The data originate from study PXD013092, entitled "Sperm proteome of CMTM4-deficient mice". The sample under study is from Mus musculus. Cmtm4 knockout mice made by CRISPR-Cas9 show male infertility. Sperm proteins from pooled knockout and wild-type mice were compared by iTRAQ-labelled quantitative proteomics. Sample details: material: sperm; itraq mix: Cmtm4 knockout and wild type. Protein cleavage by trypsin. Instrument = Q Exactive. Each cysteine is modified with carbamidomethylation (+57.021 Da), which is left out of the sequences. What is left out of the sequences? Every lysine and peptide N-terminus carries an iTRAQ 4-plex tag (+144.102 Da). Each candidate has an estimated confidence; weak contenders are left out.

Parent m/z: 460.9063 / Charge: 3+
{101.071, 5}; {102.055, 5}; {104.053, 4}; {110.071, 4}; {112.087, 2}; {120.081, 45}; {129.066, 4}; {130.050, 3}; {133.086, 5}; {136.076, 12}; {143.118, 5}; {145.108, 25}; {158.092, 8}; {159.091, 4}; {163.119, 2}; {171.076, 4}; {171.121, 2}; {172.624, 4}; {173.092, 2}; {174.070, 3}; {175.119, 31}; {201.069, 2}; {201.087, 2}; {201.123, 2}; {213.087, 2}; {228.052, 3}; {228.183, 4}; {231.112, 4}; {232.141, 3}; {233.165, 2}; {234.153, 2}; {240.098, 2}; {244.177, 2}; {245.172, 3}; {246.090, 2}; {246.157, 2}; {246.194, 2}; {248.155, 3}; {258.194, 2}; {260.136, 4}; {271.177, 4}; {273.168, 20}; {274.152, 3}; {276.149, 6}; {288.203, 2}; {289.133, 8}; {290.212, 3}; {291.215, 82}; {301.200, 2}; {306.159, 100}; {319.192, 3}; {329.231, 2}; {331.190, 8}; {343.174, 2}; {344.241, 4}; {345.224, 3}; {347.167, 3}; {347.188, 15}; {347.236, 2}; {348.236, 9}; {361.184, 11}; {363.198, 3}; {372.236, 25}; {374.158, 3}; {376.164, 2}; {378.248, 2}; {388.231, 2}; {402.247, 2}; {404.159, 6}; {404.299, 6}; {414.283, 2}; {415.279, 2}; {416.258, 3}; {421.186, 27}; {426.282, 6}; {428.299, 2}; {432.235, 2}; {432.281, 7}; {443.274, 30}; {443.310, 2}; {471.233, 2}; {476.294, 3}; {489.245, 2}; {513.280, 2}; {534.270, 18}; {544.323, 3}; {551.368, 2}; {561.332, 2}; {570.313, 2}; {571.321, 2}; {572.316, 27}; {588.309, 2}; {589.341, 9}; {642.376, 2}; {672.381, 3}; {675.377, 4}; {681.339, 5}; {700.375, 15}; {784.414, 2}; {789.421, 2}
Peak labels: immonium Q 101.071, immonium E 102.055, immonium M 104.053, immonium R-NH3 112.087, immonium F 120.081, tag ion 145.108, y1-NH3 158.092, internal-AE-CO 173.092, y1 175.119, internal-AE 201.087, a1 245.172, b1 273.168, y2-NH3 289.133, y2 306.159, a2 344.241, b2 372.236, y3-NH3 404.159, a3 415.279, y3 421.186, b3 443.274, y4 534.270, a4 544.323, b4 572.316, a5 672.381, y5 681.339, b5 700.375
Top candidate: QVAEQFLN(+0.98)MR
ID confidence: 99%
Elemental formula: C57[13C]3H97N16[15N]O18S; Bond coverage: 9 of 9; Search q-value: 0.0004